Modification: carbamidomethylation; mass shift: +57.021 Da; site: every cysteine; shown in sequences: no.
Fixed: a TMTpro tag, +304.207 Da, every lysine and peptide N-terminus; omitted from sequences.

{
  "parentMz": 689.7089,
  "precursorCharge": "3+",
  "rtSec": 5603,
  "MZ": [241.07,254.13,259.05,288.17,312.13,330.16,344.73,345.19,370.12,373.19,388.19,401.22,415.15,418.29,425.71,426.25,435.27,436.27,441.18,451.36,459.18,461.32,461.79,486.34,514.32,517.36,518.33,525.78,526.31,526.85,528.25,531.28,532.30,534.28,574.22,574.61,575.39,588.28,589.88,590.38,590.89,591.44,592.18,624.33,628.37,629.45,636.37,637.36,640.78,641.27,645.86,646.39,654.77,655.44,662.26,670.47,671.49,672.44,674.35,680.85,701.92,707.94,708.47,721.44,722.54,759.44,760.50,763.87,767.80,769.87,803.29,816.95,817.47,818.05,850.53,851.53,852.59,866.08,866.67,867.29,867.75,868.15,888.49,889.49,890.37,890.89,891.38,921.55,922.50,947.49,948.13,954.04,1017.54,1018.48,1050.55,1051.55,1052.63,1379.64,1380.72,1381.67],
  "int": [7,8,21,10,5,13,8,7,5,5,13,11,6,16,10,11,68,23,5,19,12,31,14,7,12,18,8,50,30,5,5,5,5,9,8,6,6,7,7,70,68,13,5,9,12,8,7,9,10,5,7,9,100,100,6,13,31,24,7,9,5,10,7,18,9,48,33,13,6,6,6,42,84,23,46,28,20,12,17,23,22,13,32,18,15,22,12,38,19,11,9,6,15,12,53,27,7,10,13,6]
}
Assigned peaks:
| m/z | ion |
|---|---|
| 288.17 | y2 +LR |
| 435.27 | y3 +F |
| 534.28 | y4 +V |
| 344.73 | y6++ +PG |
| 759.44 | y7 +A |
| 888.49 | y8 +E |
| 1017.54 | y9 +E |
| 418.29 | b1 +L |
| 517.36 | b2 +V |
| 721.44 | b4 +GF |
| 850.53 | b5 +E |
| 921.55 | b6 +A |
| 461.32 | b6++ |
| 1050.55 | b7 +E |
| 525.78 | b7++ |
| 590.38 | b8++ +E |
| 654.77 | b9++ +E |
| 1379.64 | b10 +A |
| 816.95 | b13++ +PGV |
| 947.49 | b15++ +FL |
| 670.47 | y6-H2O |
| 645.86 | b9-H2O++ |
| 436.27 | y3 13C |
| 518.33 | b2 13C |
| 722.54 | b4 13C |
| 851.53 | b5 13C |
| 889.49 | y8 13C |
| 922.50 | b6 13C |
| 1018.48 | y9 13C |
| 1051.55 | b7 13C |
Interpretation: LVGFEAEEEAPGVFLR
Probability correct: 99%
Other contenders: none
Chemical formula: C89[13C]7H148N20[15N]2O28; Monoisotopic mass: 2066.1009 Da; Mass error: +1.9 ppm; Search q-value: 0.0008; From protein: NADH-quinone oxidoreductase (KY5_4713, A0A291QDF5); Neutral mass: 2066.105 Da; Cleavage: one end was not made by the enzyme; Residues whose order the peaks leave open: G3-F4, P11-G12

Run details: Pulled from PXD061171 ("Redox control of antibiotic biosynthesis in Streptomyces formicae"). The origin of the sample is Streptomyces formicae. Sample details: material: whole-cell biomass; medium: SFM agar; time: 5 days growth. Digestion protease: trypsin. MS instrument: Orbitrap Eclipse | fragmentation: CID. Fragment tolerance: 0.5 m/z.